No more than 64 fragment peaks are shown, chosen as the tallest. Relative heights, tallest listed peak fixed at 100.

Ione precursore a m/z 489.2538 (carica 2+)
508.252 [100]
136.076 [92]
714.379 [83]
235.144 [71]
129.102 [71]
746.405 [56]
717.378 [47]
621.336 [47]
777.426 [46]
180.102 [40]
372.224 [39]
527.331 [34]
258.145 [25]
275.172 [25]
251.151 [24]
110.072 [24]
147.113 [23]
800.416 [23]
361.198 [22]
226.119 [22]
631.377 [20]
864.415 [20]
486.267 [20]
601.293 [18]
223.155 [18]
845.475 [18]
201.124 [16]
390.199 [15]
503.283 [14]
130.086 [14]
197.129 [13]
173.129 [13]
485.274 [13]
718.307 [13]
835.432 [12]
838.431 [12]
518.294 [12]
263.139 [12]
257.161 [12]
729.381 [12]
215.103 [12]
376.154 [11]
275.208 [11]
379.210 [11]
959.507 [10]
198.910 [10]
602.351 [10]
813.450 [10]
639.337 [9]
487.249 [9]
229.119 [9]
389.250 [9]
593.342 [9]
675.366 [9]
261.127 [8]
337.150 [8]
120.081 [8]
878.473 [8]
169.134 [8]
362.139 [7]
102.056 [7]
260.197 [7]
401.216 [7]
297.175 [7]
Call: LM[Oxidation]DVLDQK
Assignment confidence: 99%
Could also be: none
Modified residues: oxidation on M2
Elemental formula: C41H72N10O15S
Calculated monoisotopic mass: 976.4899 Da
Precursor error: +3.2 ppm
Intensity explained: 25%
Cleavages seen: 7 of 7
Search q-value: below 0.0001
Protein: HPF/RaiA family ribosome-associated protein (FUT82_00310, A0A0B7H088)
Residues: 76-83
Measured neutral mass: 976.493 Da
Order not fixed by the main ion series: none
Peak assignments: 147.113 (y1 +K), 275.172 (y2 +Q), 390.199 (y3 +D), 503.283 (y4 +L), 602.351 (y5 +V), 717.378 (y6 +D), 864.415 (y7 +M[Oxidation]), 261.127 (b2 +LM[Oxidation]), 376.154 (b3 +D), 129.102 (y1-H2O), 130.086 (y1-NH3), 257.161 (y2-H2O), 258.145 (y2-NH3), 485.274 (y4-H2O), 800.416 (y7-CH4SO), 197.129 (b2-CH4SO), 639.337 (b6-CH4SO)
Another precursor seems to contribute: HIQEIVDLENKK (3+), giving 251.151 (b2), 275.208 (y2), 379.210 (b3), 389.250 (y3), 508.252 (b4), 518.294 (y4), 621.336 (b5), 631.377 (y5), 746.405 (y6), 835.432 (b7), 845.475 (y7)

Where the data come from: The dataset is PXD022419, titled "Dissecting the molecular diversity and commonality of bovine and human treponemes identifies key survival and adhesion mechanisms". Sample details: organism: Treponema phagedenis; material: cell pellet. The protease used was trypsin. The peptides were measured on Q Exactive.